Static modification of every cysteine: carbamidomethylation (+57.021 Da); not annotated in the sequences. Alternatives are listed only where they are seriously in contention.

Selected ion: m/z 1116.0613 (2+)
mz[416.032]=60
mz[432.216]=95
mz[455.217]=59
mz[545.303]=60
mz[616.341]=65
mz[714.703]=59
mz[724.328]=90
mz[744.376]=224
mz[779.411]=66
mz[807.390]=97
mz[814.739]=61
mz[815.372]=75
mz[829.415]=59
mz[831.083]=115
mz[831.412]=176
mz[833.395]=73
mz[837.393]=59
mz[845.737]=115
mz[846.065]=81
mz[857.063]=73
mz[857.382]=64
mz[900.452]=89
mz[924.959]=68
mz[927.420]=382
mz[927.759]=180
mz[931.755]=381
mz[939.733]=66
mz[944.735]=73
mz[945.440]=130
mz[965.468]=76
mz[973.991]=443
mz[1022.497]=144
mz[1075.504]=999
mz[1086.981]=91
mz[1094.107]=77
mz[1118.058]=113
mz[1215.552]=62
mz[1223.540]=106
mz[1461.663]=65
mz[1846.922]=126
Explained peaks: 432.216 (y4), 545.303 (y5), 616.341 (y6), 779.411 (y7), 831.412 (y15-NH3 2+), 965.468 (b10-H2O), 1022.497 (y9), 1846.922 (y17)
ID: EGVVPADLSDLINEYAIGAER
Posterior probability: 0.90
Modifications: none | Calculated monoisotopic mass: 2230.1117 Da | Precursor error: -1.7 ppm | Explained intensity: 15% | Bond coverage: 6 of 20 | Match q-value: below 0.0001 | Measured neutral mass: 2230.108 Da

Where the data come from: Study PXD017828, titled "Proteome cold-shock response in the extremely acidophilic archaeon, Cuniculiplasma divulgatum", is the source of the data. The specimen is from Cuniculiplasma divulgatum. Sample conditions: strain: S5 (JCM 30642T); material: cells; medium: modified DSMZ medium 88. Digestion of the proteins employed trypsin.